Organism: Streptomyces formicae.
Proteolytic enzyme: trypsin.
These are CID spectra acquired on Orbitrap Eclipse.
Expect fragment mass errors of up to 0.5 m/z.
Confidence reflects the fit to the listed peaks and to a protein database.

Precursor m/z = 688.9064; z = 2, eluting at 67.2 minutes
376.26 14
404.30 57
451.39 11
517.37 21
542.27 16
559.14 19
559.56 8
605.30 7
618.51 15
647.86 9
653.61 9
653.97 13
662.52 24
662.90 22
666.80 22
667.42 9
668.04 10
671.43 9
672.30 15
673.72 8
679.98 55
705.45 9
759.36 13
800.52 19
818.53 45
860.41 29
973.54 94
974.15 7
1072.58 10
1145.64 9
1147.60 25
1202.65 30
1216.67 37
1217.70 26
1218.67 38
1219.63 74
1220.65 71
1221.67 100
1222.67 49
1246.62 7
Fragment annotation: y5 at 559.14; y6 at 672.30; y7 at 759.36; y8 at 860.41; y9 at 973.54; b1 at 404.30; b2 at 517.37; b3 at 618.51; b4 at 705.45; b5 at 818.53; b9 at 1202.65; y5-NH3 at 542.27; b5-H2O at 800.52; a1 at 376.26; parent-H2O^2 at 679.98
Interpretation: (+304.21)-VLTSLPTGER (secure, 99%)
Mods: a TMTpro tag on the N-terminus
Chemical formula: C54[13C]7H106N14[15N]2O19
Monoisotopic mass: 1375.7996 Da
Error: -1.0 ppm
Intensity explained: 42%
Bond coverage: 6 of 9
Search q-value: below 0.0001
Taxon: Streptomyces formicae